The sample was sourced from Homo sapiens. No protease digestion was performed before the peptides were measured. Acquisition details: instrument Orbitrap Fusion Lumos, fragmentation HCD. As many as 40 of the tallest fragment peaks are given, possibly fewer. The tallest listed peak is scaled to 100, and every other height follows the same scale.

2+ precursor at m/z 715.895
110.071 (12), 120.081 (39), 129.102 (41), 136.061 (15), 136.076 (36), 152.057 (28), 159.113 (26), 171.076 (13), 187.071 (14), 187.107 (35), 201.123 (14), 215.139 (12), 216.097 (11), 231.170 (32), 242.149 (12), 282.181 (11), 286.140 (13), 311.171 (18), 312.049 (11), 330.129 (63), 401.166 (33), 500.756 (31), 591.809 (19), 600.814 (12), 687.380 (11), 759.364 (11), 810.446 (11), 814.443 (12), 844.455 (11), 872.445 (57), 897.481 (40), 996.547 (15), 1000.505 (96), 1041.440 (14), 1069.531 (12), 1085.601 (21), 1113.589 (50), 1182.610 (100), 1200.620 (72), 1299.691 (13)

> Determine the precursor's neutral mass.
1429.775 Da; that is (m/z − 1.00728) times 2.

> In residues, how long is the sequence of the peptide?
It has 13 residues.

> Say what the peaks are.
231.170 y2, 187.071 b2, 286.140 b3, 759.364 b7, 872.445 b8, 1000.505 b9, 500.756 b9²⁺, 1113.589 b10, 1200.620 b11, 600.814 b11²⁺, 1299.691 b12, 1182.610 b11-H2O, 591.809 b11-H2O²⁺, 844.455 a8, 1085.601 a10, 159.113 internal VS-CO, 187.107 internal VS, 201.123 internal LS, 215.139 internal TL, 242.149 internal LQ

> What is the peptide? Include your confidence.
ADVSERTLQLSVL
P(correct): 0.99
Other contenders: none

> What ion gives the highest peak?
m/z 1182.610 is b11-H2O: the first 11 residues (ADVSERTLQLS), charge 1+ after loss of water.

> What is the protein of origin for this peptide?
Mitoregulin (MTLN, Q8NCU8), residues 2 to 14.

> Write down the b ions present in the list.
b2, b3, b7, b8, b9, b10, b11 and b12.

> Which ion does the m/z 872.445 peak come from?
m/z 872.445 is assigned as b8, that is, the first 8 residues (ADVSERTL), charge 1+.